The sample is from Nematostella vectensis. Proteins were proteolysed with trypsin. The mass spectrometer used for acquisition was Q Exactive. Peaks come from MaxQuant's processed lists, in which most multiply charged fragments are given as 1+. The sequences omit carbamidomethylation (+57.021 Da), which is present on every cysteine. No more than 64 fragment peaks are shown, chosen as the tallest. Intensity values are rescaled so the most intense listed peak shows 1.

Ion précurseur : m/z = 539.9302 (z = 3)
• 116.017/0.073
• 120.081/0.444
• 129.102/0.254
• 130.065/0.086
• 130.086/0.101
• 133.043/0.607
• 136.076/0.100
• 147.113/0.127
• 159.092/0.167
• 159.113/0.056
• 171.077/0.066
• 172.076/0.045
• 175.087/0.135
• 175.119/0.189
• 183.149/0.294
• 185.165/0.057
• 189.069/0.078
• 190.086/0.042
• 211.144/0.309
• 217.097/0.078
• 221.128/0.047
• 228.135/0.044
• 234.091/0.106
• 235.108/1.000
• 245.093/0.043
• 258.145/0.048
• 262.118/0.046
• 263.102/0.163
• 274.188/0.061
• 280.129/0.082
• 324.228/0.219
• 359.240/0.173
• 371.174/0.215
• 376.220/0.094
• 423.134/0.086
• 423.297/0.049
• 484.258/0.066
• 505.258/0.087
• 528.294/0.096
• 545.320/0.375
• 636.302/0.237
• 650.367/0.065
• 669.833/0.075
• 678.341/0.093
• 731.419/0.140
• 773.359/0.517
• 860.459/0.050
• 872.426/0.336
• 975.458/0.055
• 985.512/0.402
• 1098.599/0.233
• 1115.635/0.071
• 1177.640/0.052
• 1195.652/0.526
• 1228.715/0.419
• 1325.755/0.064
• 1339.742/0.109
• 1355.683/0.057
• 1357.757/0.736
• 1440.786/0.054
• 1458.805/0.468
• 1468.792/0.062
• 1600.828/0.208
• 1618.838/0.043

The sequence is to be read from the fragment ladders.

The precursor appears at m/z 539.9302 with charge 3+; its neutral mass is 1616.769 Da.

From the C-terminus, the y series, with water plus one proton (19.018) as its origin:
y1 147.113: +128.095 = K
y3 376.220: +229.107 = possibly Q + T
y4 505.258: +129.038 = E
y5 636.302: +131.044 = M
y6 773.359: +137.057 = H
y7 872.426: +99.067 = V
y8 985.512: +113.086 = L/I
y9 1098.599: +113.087 = L/I
y10 1195.652: +97.053 = P
y11 1355.683: +160.031 = C(+57.02)
Going from the last y ion to the whole peptide (MH+): 262.09 = possibly D + F, or M + M

b ions in order from the N-terminus, measured from a proton (1.007):
b2 263.102: +262.095 = possibly D + F, or M + M
b3 423.134: +160.032 = C(+57.02)

What the steps support is [gap 262.095]CPLLVHME[gap 229.107]K; they leave the rest open. Each L may be isoleucine.

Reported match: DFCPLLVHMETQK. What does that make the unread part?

DF accounts for the 262.095 gap (calc. 262.095).
TQ accounts for the 229.107 gap (calc. 229.106).
Total: 1616.769 Da calculated, 1616.769 Da from the precursor.

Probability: 99%
Annotated peaks: 235.108 (a2), 133.043 (immonium C(cam)), 1195.652 (y10), 773.359 (y6), 120.081 (immonium F), 985.512 (y8), 872.426 (y7), 211.144 (int PL), 183.149 (int PL-CO), 129.102 (y1-H2O), 636.302 (y5), 1098.599 (y9), 324.228 (int PLL), 371.174 (int CPL), 263.102 (b2), 147.113 (y1), 130.086 (y1-NH3), 376.220 (y3), 678.341 (y11^2), 505.258 (y4), 423.134 (b3), 669.833 (y11-NH3^2), 484.258 (y8-H2O^2), 1355.683 (y11), 1177.640 (y10-H2O), 423.297 (int PLLV), 258.145 (y2-NH3), 245.093 (b2-H2O)